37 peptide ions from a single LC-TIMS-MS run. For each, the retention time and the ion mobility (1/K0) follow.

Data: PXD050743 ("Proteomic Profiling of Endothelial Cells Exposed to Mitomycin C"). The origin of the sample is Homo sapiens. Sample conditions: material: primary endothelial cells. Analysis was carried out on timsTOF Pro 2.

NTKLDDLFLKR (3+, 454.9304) RT 28.1 min; 1/K0 = 0.744
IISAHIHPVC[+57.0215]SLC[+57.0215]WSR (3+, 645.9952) RT 31.2 min; 1/K0 = 0.848
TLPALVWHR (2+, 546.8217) RT 33.6 min; 1/K0 = 0.895
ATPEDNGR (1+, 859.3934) RT 8.0 min; 1/K0 = 1.062
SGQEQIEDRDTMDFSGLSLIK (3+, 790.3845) RT 47.5 min; 1/K0 = 1.013
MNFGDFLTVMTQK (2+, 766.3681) RT 59.9 min; 1/K0 = 1.016
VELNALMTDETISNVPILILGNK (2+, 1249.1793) RT 61.9 min; 1/K0 = 1.324
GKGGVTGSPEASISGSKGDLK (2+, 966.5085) RT 12.0 min; 1/K0 = 1.110
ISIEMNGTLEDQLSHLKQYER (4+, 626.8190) RT 47.3 min; 1/K0 = 0.839
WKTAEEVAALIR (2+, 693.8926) RT 38.7 min; 1/K0 = 0.995
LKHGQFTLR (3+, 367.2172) RT 10.9 min; 1/K0 = 0.741
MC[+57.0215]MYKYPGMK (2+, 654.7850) RT 19.4 min; 1/K0 = 0.971
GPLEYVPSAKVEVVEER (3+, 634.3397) RT 34.7 min; 1/K0 = 0.906
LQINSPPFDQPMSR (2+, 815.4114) RT 36.1 min; 1/K0 = 1.036
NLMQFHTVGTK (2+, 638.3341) RT 21.7 min; 1/K0 = 0.944
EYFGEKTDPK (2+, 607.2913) RT 10.0 min; 1/K0 = 0.917
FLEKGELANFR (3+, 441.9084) RT 26.7 min; 1/K0 = 0.793
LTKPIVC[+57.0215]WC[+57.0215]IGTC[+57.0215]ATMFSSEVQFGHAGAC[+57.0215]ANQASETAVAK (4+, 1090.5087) RT 53.0 min; 1/K0 = 1.137
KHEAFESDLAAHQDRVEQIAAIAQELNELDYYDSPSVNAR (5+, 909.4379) RT 54.5 min; 1/K0 = 1.068
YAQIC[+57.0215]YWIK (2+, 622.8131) RT 38.9 min; 1/K0 = 0.928
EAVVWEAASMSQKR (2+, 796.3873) RT 25.3 min; 1/K0 = 1.080
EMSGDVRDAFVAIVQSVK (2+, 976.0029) RT 57.6 min; 1/K0 = 1.174
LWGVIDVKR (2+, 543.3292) RT 31.1 min; 1/K0 = 0.897
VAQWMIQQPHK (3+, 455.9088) RT 20.9 min; 1/K0 = 0.736
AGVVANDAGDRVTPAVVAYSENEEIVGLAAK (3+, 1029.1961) RT 47.0 min; 1/K0 = 1.229
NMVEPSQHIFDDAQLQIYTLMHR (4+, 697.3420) RT 56.9 min; 1/K0 = 0.969
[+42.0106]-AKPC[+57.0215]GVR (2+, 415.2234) RT 7.1 min; 1/K0 = 0.774
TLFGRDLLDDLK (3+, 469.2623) RT 49.0 min; 1/K0 = 0.767
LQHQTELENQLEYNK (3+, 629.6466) RT 18.0 min; 1/K0 = 0.844
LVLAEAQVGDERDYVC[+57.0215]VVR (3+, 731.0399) RT 37.9 min; 1/K0 = 0.965
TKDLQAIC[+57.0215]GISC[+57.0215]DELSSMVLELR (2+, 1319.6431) RT 57.4 min; 1/K0 = 1.321
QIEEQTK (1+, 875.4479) RT 7.1 min; 1/K0 = 1.098
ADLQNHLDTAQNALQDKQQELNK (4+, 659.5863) RT 22.7 min; 1/K0 = 0.869
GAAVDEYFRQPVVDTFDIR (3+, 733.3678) RT 49.7 min; 1/K0 = 0.901
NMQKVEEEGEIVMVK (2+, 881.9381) RT 25.7 min; 1/K0 = 1.135
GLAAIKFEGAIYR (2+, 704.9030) RT 36.1 min; 1/K0 = 1.018
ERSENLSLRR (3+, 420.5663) RT 8.3 min; 1/K0 = 0.708